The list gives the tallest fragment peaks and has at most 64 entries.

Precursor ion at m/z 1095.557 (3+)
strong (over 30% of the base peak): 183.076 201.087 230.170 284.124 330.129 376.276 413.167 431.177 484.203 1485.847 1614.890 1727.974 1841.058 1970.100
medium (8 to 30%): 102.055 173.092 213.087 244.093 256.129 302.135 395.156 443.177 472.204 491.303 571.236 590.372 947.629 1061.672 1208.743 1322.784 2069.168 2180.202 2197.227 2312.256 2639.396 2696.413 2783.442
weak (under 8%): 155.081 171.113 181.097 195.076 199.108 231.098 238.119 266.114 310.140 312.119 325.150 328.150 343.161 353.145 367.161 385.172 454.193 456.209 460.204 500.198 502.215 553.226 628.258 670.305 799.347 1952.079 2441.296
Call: (ac)-SAETASGPTEDQVEILEYNFNK(tmt)VDK(tmt) (prob. 99%)
Theoretical neutral mass: 3283.6502 Da
Share of listed intensity explained: 88%
Backbone bonds with an ion: 22 of 24
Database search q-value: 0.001
Order not shown by the fragments: S1-A2, P8-T9
Identified fragments:
376.28: y1
491.30: y2
590.37: y3
947.63: y4
1061.67: y5
1208.74: y6
1322.78: y7
1485.85: y8
1614.89: y9
1727.97: y10
1841.06: y11
1970.10: y12
2069.17: y13
2197.23: y14
2312.26: y15
2441.30: y16
2639.40: y18
2696.41: y19
2783.44: y20
201.09: b2
330.13: b3
431.18: b4
502.22: b5
1952.08: y12-18
2180.20: y14-17
183.08: b2-18
312.12: b3-18
413.17: b4-18
484.20: b5-18
571.24: b6-18
628.26: b7-18
102.06: a1
173.09: a2
302.14: a3
155.08: int GP
171.11: int PT-28
181.10: int PT-18
199.11: int PT
213.09: int ET-18
231.10: int ET
238.12: int GPT-18
244.09: int DQ
256.13: int GPT
310.14: int PTE-18
328.15: int PTE
343.16: int DQV
385.17: int GPTE
443.18: int PTED
472.20: int EDQV
670.31: int PTEDQV
230.17: cleaved tag

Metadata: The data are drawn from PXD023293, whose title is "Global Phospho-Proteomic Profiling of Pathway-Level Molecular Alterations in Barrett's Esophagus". The sample comes from Homo sapiens. Experimental condition: material: esophageal biopsy; multiplexed: Barrett's esophagus, paired adjacent normal and non-Barrett's control biopsies. For digestion, trypsin was used. These spectra were measured on Q Exactive HF-X. Charge deconvolution was applied to those fragments whose charge was readable.